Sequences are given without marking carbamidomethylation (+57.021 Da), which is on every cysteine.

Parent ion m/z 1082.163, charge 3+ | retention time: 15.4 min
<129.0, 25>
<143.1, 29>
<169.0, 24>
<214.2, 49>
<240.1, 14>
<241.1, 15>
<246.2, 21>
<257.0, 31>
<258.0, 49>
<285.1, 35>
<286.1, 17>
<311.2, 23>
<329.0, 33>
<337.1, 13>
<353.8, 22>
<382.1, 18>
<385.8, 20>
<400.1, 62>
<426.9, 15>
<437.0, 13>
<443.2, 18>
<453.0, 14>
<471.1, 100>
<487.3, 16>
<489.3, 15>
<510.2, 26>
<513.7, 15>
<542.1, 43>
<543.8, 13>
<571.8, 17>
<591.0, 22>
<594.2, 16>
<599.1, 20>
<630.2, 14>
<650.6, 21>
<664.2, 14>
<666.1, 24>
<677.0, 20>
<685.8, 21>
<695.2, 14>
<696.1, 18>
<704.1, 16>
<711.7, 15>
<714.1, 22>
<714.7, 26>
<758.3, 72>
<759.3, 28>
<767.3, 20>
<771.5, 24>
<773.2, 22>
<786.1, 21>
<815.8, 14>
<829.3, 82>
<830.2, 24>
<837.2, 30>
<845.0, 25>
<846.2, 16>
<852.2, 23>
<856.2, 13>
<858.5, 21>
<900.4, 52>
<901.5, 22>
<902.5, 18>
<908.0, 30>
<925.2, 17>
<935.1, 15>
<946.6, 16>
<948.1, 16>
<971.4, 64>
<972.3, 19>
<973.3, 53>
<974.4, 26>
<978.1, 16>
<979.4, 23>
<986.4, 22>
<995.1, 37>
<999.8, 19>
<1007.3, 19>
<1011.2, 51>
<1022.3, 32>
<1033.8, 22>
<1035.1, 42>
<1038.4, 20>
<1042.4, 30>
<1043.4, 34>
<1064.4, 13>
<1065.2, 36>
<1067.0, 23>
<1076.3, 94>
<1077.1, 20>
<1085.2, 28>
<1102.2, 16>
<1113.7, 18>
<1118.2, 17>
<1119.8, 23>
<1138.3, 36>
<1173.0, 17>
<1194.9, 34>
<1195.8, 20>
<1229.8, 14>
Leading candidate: AAAADAAGDAADNGTSKDGEDAADAAAAAPAKESVK
Reliability: very high
Molecular formula: C130H210N40O57; Backbone bonds with an ion: 16 of 35; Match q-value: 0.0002; Taxon: Drosophila melanogaster; Order not fixed by the main ion series: D12-G19, E20-D21, A23-A25, P30-S34, V35-K36
Interpreted peaks: {"y1-H2O+": 129.0, "b2+ or b4++": 143.1, "y2+": 246.2, "b4+": 285.1, "b5-H2O+": 382.1, "b5+": 400.1, "b6+": 471.1, "b7+": 542.1, "b8+": 599.1, "y15++": 685.8, "b9+": 714.1, "y7+": 758.3, "y7+ isotope": 759.3, "b19++": 815.8, "y8+": 829.3, "y8+ isotope": 830.2, "b11+": 856.2, "y9+": 900.4, "y9+ isotope": 901.5, "y10+ or b12+": 971.4, "b22++": 973.3, "y33+++": 1011.2, "y11+": 1042.4, "p-H2O+++": 1076.3, "b27++": 1173.0, "y25++": 1194.9}

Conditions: Species listed for the study: Drosophila melanogaster and Homo sapiens. Sample conditions: strain: S2. Digestion was done with trypsin. The experiment used Orbitrap Fusion as its mass spectrometer. The fragment scans are low resolution (about ±0.5 m/z).